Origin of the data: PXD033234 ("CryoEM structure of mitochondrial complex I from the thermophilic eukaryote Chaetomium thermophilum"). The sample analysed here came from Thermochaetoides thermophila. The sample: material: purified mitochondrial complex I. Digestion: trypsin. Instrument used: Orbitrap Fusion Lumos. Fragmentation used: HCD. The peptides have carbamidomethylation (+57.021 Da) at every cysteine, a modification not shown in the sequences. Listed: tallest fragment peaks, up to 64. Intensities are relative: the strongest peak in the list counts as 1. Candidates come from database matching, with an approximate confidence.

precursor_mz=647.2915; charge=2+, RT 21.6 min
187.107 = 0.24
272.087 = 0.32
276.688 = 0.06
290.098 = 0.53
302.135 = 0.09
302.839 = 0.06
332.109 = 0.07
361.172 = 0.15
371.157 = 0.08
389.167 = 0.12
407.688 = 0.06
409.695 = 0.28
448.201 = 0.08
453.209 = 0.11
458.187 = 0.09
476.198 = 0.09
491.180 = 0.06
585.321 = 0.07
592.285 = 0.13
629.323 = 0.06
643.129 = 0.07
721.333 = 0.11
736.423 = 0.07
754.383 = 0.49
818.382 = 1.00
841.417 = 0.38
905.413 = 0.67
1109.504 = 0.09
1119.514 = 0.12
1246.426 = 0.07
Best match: SSDVSPEAM[+15.9949]QAR
Confidence in the match: 99%
PTMs: oxidation on M9
Theoretical neutral mass: 1292.5667 Da
Mass error: +1.4 ppm
Cleavages seen: 6 of 11
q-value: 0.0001
From protein: G protein beta subunit-like protein (CTHT_0026600, G0S6L1)
Position in protein: 6-17
Measured neutral mass: 1292.568 Da
Residues whose order the peaks leave open: A8-R12
Ion assignments: int(VS) at 187.107, b3-H2O at 272.087, b3 at 290.098, int(SDV) at 302.135, y6^2 at 361.172, b4-H2O at 371.157, b4 at 389.167, y7^2 at 409.695, a5 at 448.201, y8^2 at 453.209, b5-H2O at 458.187, b5 at 476.198, y5 at 592.285, y6 at 721.333, y7-CH4SO at 754.383, y7 at 818.382, y8-CH4SO at 841.417, y8 at 905.413, y10 at 1119.514